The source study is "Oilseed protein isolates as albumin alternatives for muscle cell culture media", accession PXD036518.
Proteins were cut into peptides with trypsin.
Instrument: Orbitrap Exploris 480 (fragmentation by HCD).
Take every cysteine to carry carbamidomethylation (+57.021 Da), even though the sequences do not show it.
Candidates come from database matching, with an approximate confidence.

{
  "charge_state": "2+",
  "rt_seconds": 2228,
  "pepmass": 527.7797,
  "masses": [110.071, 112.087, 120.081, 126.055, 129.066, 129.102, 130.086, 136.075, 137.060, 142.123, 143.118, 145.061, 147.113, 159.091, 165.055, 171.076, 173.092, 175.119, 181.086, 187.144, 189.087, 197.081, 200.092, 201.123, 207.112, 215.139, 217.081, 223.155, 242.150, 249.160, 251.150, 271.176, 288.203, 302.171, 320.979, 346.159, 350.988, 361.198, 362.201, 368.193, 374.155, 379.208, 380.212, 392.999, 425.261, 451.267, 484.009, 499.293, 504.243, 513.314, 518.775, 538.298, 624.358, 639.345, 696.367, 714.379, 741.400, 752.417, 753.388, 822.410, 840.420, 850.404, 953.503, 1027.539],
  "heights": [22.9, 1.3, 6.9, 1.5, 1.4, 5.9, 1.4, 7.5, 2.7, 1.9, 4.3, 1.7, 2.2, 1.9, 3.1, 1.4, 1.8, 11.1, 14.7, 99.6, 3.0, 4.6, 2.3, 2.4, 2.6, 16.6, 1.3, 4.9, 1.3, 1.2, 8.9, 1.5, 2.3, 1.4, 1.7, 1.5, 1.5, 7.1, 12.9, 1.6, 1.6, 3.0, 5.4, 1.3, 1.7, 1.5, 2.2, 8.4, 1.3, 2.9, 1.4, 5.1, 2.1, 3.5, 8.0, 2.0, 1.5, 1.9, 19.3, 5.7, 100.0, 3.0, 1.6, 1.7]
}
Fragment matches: immonium R-NH3 112.087; immonium Y 136.075; internal-SG 145.061; internal-TS-H2O 171.076; y1 175.119; a2 187.144; internal-TS 189.087; internal-LS 201.123; b2 215.139; y2-NH3 271.176; y2 288.203; b3 302.171; y7-H2O 2+ 368.193; y3 451.267; precursor-H2O 2+ 518.775; y4 538.298; y5 639.345; y6 696.367; y7 753.388; y8-H2O 822.410; y8 840.420; y9 953.503
Top candidate: TLSGGTSYLR (confidence 99%)
Elemental formula: C45H75N13O16
Monoisotopic mass: 1053.5455 Da
Mass error: -0.6 ppm
Backbone bonds with an ion: 9 of 9